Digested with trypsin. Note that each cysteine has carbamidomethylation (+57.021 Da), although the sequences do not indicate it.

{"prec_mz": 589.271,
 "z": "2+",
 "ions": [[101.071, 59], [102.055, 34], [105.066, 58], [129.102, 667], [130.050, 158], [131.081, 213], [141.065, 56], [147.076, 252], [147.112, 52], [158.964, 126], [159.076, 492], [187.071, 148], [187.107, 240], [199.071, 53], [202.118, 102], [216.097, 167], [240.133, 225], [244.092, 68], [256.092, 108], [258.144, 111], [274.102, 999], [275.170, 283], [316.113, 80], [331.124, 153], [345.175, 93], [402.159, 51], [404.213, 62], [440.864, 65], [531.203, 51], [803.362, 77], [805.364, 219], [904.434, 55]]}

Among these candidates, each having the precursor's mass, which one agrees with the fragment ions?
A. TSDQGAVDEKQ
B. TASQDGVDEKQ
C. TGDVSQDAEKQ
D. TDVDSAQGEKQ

C, i.e. TGDVSQDAEKQ. Number of matched b and y ions: 4 for A, 3 for B, 7 for C and 3 for D.

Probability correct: 99%
Ions assigned:
ion	m/z
Imm-Q	101.071
Imm-E	102.055
y1-NH3	130.050
a2	131.081
b2-H2O	141.065
y1	147.076
b2	159.076
int DA	187.071
int VS	187.107
int SQ	216.097
int QD	244.092
b3-H2O	256.092
y2-NH3	258.144
b3	274.102
y2	275.170
int DAE	316.113
int SQD	331.124
int SQDA	402.159
y3	404.213
y7	805.364
y8	904.434